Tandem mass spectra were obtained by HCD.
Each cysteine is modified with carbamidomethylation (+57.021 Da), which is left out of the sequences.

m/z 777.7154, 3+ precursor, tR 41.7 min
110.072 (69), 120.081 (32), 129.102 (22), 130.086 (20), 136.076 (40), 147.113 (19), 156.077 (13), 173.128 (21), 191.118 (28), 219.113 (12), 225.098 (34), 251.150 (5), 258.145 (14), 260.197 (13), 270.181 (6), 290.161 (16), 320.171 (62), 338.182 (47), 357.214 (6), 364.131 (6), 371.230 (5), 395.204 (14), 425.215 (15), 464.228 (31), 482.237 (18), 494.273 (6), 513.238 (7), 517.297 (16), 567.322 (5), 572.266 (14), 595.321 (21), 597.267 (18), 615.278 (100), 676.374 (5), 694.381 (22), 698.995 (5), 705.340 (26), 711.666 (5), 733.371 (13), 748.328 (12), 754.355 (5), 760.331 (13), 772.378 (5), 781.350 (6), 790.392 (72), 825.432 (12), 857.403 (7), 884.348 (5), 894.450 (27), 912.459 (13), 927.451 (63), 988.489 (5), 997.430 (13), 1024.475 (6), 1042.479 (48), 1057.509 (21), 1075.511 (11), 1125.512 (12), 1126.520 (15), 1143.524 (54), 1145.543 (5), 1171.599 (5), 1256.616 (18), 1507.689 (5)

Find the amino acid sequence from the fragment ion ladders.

The precursor ion (m/z 777.7154, charge 3+) has a neutral mass of 2330.124 Da.

The y-ion series, read from the C-terminus, with a start of 19.018 (water plus a proton):
y1 147.113: +128.095 = K
y2 260.197: +113.084 = L/I
y4 517.297: +257.100 = perhaps A + W, or C(+57.02) + P, or E + Q (order unknown)
y6 733.371: +216.074 = perhaps D + T, or E + S (order unknown)
y7 790.392: +57.021 = G
y8 927.451: +137.059 = H
y9 1042.479: +115.028 = maybe D
y10 1143.524: +101.045 = T
y11 1256.616: +113.092 = L/I
Delta (MH+ - last y): 1074.52 = an unread stretch

b series, N-terminal end first, starting from the mass of a proton (1.007):
b 338.182: +337.175 = an unread stretch
b 425.215: +87.033 = S
b 482.237: +57.022 = G
b 595.321: +113.084 = L/I
b 694.381: +99.060 = V
b 825.432: +131.051 = M
b 912.459: +87.027 = S

From b 912.459, y 1256.616 and the neutral mass: 163.06 = Y

From these steps alone: <337.175>SGLVMSYLT<115.028>HG<216.074><257.100>LK. L stands for leucine or isoleucine, which have the same mass.

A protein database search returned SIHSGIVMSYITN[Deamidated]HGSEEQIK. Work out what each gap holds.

337.175 Da is SIH, whose residues add up to 337.175.
115.028 Da is N[Deamidated], whose residues add up to 115.027.
216.074 Da is SE, whose residues add up to 216.075.
257.100 Da is EQ, whose residues add up to 257.101.
Peptide mass: 2330.121 Da (calculated).

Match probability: 99%
Matched peaks:
110.072: imm. H
129.102: y1-H2O
130.086: y1-NH3
136.076: imm. Y
147.113: y1
173.128: a2
225.098: int. HS
251.150: int. IH
258.145: int. SGI
260.197: y2
270.181: int. GIV
320.171: b3-H2O
338.182: b3
357.214: int. SGIV
371.230: y3-NH3
395.204: int. IHSG
425.215: b4
464.228: y8(2+)
482.237: b5
517.297: y4
567.322: a6
572.266: y10(2+)
595.321: b6
676.374: b7-H2O
694.381: b7
733.371: y6
772.378: y7-H2O
790.392: y7
825.432: b8
894.450: b9-H2O
912.459: b9
927.451: y8
1024.475: y9-H2O
1042.479: y9
1057.509: b10-H2O
1125.512: y10-H2O
1126.520: y10-H2O isotope
1143.524: y10
1256.616: y11